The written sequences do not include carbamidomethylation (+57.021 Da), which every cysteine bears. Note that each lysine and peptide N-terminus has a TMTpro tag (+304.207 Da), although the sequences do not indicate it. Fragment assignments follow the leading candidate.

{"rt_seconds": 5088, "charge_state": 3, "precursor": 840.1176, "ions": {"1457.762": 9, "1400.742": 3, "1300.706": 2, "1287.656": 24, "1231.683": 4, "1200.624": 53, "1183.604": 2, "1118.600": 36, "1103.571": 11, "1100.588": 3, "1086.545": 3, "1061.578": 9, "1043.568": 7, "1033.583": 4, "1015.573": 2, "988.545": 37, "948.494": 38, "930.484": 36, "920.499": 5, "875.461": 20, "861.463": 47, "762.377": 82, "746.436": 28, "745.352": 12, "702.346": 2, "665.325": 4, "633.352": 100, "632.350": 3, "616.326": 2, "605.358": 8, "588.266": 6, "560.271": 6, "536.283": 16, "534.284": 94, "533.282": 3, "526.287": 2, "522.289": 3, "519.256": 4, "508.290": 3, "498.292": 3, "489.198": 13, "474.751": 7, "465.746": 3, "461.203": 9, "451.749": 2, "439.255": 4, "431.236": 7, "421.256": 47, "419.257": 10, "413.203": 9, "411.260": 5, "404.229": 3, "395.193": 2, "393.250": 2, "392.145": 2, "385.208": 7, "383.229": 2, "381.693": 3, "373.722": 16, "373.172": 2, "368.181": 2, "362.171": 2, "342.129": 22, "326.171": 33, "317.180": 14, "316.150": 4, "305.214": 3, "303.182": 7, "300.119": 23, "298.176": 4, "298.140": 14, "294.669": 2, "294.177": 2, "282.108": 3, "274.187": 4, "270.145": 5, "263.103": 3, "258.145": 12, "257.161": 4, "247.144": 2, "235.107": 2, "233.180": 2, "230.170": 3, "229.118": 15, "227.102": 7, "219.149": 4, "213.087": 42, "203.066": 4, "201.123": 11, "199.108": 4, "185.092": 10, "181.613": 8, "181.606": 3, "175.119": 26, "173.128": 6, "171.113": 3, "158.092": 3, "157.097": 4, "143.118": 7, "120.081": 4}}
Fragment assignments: [(120.081, "Imm-F"), (143.118, "int LG-28"), (157.097, "int SP-28"), (158.092, "y(1)-17"), (171.113, "int LG"), (173.128, "int SL-28"), (175.119, "y(1)"), (185.092, "int SP"), (199.108, "int PE-28"), (201.123, "int SL"), (203.066, "int DS"), (213.087, "int PD"), (219.149, "int FV-28"), (227.102, "int PE"), (229.118, "int LD"), (235.107, "int DF-28"), (247.144, "int FV"), (257.161, "y(2)-17"), (258.145, "int SLG"), (263.103, "int DF"), (274.187, "y(2)"), (282.108, "int SPD-18"), (298.140, "int LDS-18"), (298.176, "int ISP"), (300.119, "int SPD"), (305.214, "intact tag"), (316.150, "int LDS"), (326.171, "int PDL"), (342.129, "int PED"), (362.171, "int DFV"), (373.172, "int DSLG"), (381.693, "y(6)^2"), (392.145, "int EDF"), (404.229, "y(3)-17"), (413.203, "int ISPD"), (419.257, "b(1)"), (421.256, "y(3)"), (439.255, "int PDLL"), (489.198, "int PEDF"), (519.256, "y(4)-17"), (534.284, "b(2)"), (536.283, "y(4)"), (588.266, "int PEDFV"), (605.358, "a(3)"), (616.326, "b(3)-17"), (633.352, "b(3)"), (665.325, "y(5)"), (745.352, "y(6)-17"), (746.436, "b(4)"), (762.377, "y(6)"), (861.463, "b(5)"), (875.461, "y(7)"), (920.499, "a(6)"), (930.484, "b(6)-18"), (948.494, "b(6)"), (988.545, "y(8)"), (1033.583, "a(7)"), (1043.568, "b(7)-18"), (1061.578, "b(7)"), (1086.545, "y(9)-17"), (1100.588, "b(8)-18"), (1103.571, "y(9)"), (1118.600, "b(8)"), (1183.604, "y(10)-17"), (1200.624, "y(10)"), (1231.683, "b(9)"), (1287.656, "y(11)"), (1300.706, "b(10)-18"), (1400.742, "y(12)"), (1457.762, "y(13)")]
Top candidate: NDVLDSLGISPDLLPEDFVR 0.99
PTMs: only the fixed ones
Chemical formula: C106[13C]7H181N25[15N]2O37
Error: +0.9 ppm
Protein match: SUMO-activating enzyme subunit 1 (SAE1, Q9UBE0)

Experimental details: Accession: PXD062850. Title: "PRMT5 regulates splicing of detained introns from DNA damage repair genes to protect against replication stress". Species sampled: Homo sapiens. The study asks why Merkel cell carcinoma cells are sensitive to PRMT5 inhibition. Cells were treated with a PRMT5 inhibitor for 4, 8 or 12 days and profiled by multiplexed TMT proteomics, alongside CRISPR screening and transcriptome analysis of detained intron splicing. Experimental condition: material: Merkel cell carcinoma cells. Protein cleavage by trypsin. The instrument in this experiment was Orbitrap Eclipse; ions were fragmented by HCD.